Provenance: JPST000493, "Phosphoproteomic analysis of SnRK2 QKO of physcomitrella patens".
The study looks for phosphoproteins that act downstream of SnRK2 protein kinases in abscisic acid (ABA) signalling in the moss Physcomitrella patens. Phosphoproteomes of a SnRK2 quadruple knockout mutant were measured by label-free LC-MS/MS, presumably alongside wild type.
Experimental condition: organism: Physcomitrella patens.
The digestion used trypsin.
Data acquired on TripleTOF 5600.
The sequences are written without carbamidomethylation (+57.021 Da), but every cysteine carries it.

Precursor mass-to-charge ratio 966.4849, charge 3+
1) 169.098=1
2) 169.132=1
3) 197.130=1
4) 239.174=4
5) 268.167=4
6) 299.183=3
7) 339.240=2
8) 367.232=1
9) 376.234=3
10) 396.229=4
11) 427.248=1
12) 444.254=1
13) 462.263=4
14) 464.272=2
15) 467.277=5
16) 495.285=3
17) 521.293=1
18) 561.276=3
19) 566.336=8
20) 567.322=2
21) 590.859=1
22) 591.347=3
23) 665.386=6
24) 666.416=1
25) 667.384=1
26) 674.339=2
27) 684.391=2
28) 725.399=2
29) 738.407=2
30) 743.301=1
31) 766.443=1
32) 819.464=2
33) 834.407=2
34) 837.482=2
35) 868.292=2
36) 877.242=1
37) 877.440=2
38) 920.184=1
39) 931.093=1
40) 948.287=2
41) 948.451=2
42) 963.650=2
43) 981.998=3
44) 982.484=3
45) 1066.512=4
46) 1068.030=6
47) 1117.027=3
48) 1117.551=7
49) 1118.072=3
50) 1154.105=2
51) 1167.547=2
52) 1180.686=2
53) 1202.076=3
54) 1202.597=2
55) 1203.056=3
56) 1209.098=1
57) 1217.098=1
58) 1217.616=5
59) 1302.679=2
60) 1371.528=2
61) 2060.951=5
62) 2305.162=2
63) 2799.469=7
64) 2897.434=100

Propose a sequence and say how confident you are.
{"VPAVQAVTAPTAEDEAS[Phospho]PRKDEAPVIR": "99%"}

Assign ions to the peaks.
* 169.132 = a2
* 197.130 = b2
* 268.167 = b3
* 339.240 = a4
* 367.232 = b4
* 464.272 = y8²⁺
* 495.285 = b5
* 566.336 = b6
* 665.386 = b7
* 667.384 = y6-NH3
* 674.339 = y11²⁺
* 684.391 = y6
* 725.399 = y13-H3PO4²⁺
* 766.443 = b8
* 819.464 = b9-H2O
* 837.482 = b9
* 981.998 = y18-H3PO4²⁺
* 1066.512 = y19²⁺
* 1068.030 = y20-H3PO4²⁺
* 1117.027 = y20²⁺
* 1180.686 = y10
* 1202.076 = y22²⁺
* 1217.098 = y23-H3PO4²⁺
* 2060.951 = y18
* 2305.162 = y22-H3PO4
* 2897.434 = parent

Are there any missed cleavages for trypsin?
The enzyme failed to cut after R19 and K20, giving a count of 2.

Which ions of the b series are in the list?
b2, b3, b4, b5, b6, b7, b8 and b9.